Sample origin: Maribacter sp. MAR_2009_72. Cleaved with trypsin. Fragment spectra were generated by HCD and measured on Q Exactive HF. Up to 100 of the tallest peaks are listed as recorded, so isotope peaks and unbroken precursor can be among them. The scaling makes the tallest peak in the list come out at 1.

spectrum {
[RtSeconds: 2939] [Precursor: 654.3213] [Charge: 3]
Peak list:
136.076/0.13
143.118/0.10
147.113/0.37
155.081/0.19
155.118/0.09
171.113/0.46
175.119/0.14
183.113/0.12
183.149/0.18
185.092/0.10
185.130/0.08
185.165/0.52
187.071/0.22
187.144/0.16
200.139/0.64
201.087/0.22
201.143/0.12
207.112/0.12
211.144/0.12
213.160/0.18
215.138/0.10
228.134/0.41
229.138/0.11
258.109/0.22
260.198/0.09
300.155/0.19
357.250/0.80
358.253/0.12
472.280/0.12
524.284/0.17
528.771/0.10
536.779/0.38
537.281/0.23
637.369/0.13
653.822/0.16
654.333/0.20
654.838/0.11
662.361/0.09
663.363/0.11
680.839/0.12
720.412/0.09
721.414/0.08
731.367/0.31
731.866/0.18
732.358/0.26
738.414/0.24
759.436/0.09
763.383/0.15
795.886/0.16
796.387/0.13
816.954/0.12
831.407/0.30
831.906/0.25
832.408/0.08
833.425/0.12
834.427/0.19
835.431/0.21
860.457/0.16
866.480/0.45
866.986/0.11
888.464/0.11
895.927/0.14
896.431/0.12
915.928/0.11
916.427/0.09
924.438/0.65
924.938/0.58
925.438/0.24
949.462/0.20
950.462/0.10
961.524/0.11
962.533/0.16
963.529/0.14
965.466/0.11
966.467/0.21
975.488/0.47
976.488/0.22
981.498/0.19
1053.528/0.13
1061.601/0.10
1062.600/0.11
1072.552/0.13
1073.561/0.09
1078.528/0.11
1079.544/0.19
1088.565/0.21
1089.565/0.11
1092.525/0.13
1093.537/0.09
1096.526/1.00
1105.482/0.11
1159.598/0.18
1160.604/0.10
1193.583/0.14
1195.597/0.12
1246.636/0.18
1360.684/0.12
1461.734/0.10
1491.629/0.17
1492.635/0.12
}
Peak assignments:
- a2, 143.118
- y1, 147.113
- b2, 171.113
- internal GEA, 258.109
- y2, 260.198
- b3, 300.155
- y3, 357.250
- y3 M+1, 358.253
- y4, 472.280
- y12++, 680.839
- y13++, 731.367
- y13++ M+1, 731.866
- y6, 732.358
- y14++, 795.886
- y14++ M+1, 796.387
- y15++, 831.407
- y15++ M+1, 831.906
- y15++ M+2, 832.408
- y7, 860.457
- y16++, 895.927
- y16++ M+1, 896.431
- y17-NH3++, 915.928
- y17-NH3++ M+1, 916.427
- y17++, 924.438
- y17++ M+1, 924.938
- y17++ M+2, 925.438
- y8, 975.488
- y8 M+1, 976.488
- y9, 1088.565
- y9 M+1, 1089.565
- y10, 1159.598
- y10 M+1, 1160.604
- y11, 1246.636
- y12, 1360.684
- y13, 1461.734
Putative peptide: IGEAETNSAIDKMEDPIK (99%)
Formula: C82H137N21O32S
Calculated monoisotopic mass: 1959.9459 Da
Error: -2.0 ppm
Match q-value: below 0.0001
Measured neutral mass: 1959.942 Da
Residues whose order the peaks leave open: M13-E14